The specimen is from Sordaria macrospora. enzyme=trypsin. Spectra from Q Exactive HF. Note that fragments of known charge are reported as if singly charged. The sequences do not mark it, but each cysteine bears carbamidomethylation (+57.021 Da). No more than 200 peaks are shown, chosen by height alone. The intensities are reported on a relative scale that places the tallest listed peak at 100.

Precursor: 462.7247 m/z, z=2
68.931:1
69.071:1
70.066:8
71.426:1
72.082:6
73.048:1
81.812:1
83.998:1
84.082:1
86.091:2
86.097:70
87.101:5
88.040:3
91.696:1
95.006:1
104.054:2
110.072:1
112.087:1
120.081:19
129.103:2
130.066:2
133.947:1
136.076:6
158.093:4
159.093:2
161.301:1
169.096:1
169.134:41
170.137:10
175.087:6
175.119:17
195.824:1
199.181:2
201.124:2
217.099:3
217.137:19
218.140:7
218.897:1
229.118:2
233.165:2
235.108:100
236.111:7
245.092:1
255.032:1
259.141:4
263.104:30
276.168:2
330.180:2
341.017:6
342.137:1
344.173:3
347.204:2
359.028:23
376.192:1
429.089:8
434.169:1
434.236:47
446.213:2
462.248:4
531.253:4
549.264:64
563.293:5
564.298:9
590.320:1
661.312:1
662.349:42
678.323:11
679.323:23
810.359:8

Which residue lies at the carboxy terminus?
Arginine, symbol R.

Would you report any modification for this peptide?
No, none to report.

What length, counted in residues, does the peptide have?
The peptide is 8 residues long.

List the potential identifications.
DFIDSATR [0.99]

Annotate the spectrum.
y1 = 175.119, y2 = 276.168, y3 = 347.204, y4 = 434.236, y5 = 549.264, y6 = 662.349, b2 = 263.104, y1-NH3 = 158.093, y2-NH3 = 259.141, y3-NH3 = 330.180, y5-H2O = 531.253, b2-H2O = 245.092, a1 = 88.040, a2 = 235.108, int ID-CO = 201.124, int ID = 229.118, immonium L/I = 86.097, immonium R-NH3 = 112.087, immonium F = 120.081, immonium L/I iso1 = 87.101, a2 iso1 = 236.111

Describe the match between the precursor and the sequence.
Against the calculated m/z of 462.7247, the error is 0.0 ppm.

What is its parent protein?
40S ribosomal protein S3 (SMACR_01921, A0A8S8ZF38), residues 169 to 176.